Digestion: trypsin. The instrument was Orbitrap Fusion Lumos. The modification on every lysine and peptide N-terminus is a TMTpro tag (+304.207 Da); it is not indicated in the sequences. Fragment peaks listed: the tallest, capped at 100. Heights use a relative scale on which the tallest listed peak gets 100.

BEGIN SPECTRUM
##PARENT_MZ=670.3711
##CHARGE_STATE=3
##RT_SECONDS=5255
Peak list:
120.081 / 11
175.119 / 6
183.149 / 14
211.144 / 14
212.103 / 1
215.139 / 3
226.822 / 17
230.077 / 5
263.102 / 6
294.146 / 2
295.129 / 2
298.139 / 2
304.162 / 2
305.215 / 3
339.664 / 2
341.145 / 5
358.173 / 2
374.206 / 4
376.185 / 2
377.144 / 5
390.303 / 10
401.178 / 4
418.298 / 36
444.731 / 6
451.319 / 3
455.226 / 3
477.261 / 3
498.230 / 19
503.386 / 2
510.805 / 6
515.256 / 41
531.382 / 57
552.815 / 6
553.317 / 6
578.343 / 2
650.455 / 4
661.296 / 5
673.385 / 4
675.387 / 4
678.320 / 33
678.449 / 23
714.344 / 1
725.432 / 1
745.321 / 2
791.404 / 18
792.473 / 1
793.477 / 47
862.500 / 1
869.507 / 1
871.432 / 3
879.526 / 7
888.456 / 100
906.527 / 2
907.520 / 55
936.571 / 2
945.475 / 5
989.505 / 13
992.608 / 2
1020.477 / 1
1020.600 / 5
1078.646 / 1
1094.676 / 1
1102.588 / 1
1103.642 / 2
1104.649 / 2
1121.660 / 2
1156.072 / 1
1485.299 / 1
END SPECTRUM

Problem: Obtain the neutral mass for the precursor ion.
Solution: Take the m/z, subtract 1.00728, multiply what remains by 3, and you get 2008.091 Da.

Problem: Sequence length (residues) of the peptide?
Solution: The peptide has 14 residues.

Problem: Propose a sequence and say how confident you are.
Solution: ILFDNLTPLYPNER
P(correct): 0.99

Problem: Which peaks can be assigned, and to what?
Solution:
ion	m/z
imm. F	120.081
y1	175.119
internal PL-CO	183.149
internal PL	211.144
internal PN	212.103
internal LT	215.139
internal DN	230.077
internal FD	263.102
y2	304.162
intact tag	305.215
y5++	339.664
internal PNE	341.145
internal PLY	374.206
internal LFD	376.185
internal FDN	377.144
a1	390.303
y3-NH3	401.178
b1	418.298
y7++	444.731
y4-NH3	498.230
a2	503.386
y4	515.256
b2	531.382
a3	650.455
y5-NH3	661.296
y5	678.320
b3	678.449
internal PLYPNE	714.344
y6	791.404
b4	793.477
y7-NH3	871.432
a5	879.526
y7	888.456
b5	907.520
y8	989.505
a6	992.608
b6	1020.600
y9	1102.588
b7-H2O	1103.642
b7	1121.660

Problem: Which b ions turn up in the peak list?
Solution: b1, b2, b3, b4, b5, b6 and b7.

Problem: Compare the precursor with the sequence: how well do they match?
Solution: Expected m/z 670.3724; deviation -2.0 ppm.